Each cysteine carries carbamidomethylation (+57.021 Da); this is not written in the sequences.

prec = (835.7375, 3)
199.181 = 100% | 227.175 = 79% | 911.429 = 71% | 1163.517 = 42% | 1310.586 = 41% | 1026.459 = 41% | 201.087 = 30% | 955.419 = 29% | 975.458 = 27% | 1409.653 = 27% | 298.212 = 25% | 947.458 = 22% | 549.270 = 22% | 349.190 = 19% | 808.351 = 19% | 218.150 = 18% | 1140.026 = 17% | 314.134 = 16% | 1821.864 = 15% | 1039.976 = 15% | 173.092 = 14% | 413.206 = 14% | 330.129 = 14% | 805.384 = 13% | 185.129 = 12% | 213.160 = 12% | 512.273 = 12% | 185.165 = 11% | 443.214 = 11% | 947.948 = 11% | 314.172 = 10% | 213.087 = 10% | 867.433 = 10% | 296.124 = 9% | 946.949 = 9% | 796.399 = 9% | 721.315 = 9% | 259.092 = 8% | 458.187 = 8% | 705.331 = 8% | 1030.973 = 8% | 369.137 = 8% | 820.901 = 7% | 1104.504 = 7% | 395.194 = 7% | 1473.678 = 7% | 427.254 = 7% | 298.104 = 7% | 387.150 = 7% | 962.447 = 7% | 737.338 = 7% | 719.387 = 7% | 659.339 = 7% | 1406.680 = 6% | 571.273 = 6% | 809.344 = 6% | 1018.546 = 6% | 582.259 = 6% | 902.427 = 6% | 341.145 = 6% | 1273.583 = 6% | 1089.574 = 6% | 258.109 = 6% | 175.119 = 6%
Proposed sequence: ILAEEGAPDTVVFHAFSGDAEMAK - almost certain, 99%
Elemental formula: C111H169N27O37S
Monoisotopic mass: 2504.1893 Da
Mass error: +0.5 ppm
Intensity explained: 82%
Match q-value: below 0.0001
Taxon: Frankia alni
Neutral mass: 2504.191 Da
Order not fixed by the main ion series: P8-D9, T10-V11, G18-D19, A20-E21, A23-K24
Peak assignments: 173.092: internal AE-28, 185.129: internal LA, 199.181: a2, 201.087: internal AE, 213.087: internal PD, 218.150: y2, 227.175: b2, 258.109: internal EGA, 259.092: internal EE, 296.124: internal PDT-18, 298.212: b3, 314.134: internal PDT, 314.172: internal LAE, 330.129: internal AEE, 341.145: internal GAPD, 349.190: y3, 387.150: internal AEEG, 413.206: internal PDTV, 427.254: b4, 443.214: internal LAEE, 512.273: internal PDTVV, 549.270: y5, 582.259: y11^2, 659.339: internal PDTVVF, 705.331: y13^2, 721.315: y7, 805.384: y15^2, 808.351: y8, 902.427: y17-18^2, 911.429: y17^2, 946.949: y18^2, 955.419: y9, 975.458: y19^2, 1026.459: y10, 1030.973: y20-18^2, 1039.976: y20^2, 1104.504: y21^2, 1140.026: y22^2, 1163.517: y11, 1310.586: y12, 1409.653: y13, 1821.864: y17

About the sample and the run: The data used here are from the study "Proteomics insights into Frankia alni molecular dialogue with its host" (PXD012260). The sample material stems from Frankia alni ACN14a. Sample details: strain: ACN14a. Digestion was done with trypsin. Instrument for these spectra: Q Exactive.